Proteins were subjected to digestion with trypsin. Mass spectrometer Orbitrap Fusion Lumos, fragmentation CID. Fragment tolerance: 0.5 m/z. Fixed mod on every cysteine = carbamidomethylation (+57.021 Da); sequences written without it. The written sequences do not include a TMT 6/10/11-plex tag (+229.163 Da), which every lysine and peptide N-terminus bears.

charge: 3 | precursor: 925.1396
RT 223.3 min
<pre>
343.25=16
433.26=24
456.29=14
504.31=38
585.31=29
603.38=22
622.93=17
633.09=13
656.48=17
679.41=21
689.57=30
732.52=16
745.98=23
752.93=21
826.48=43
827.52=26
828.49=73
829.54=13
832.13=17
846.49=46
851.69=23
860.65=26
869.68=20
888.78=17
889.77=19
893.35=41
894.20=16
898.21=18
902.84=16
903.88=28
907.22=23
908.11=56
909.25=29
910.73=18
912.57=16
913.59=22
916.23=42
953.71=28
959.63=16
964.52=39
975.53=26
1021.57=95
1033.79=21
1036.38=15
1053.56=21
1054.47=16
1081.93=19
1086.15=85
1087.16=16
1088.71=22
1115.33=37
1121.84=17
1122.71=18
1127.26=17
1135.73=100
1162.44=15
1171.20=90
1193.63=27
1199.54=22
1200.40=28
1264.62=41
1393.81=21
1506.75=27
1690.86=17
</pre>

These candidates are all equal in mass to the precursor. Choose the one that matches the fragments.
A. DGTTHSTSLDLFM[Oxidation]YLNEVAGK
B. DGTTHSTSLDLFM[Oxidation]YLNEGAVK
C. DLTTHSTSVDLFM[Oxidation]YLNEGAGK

Answer: A

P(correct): 0.99
Annotation: 1135.73 -> b18(2+) | 1021.57 -> b16(2+) | 1171.20 -> b19(2+) | 828.49 -> b6 | 908.11 -> b14(2+) | 846.49 -> y6 | 826.48 -> b13(2+) | 964.52 -> b15(2+) | 504.31 -> y3 | 585.31 -> y4-H2O | 433.26 -> y2 | 1199.54 -> b20(2+) | 603.38 -> y4 | 752.93 -> b12(2+) | 679.41 -> b11(2+) | 1122.71 -> y8 | 622.93 -> b10(2+) | 959.63 -> y7 | 732.52 -> y5 | 829.54 -> b6 isotope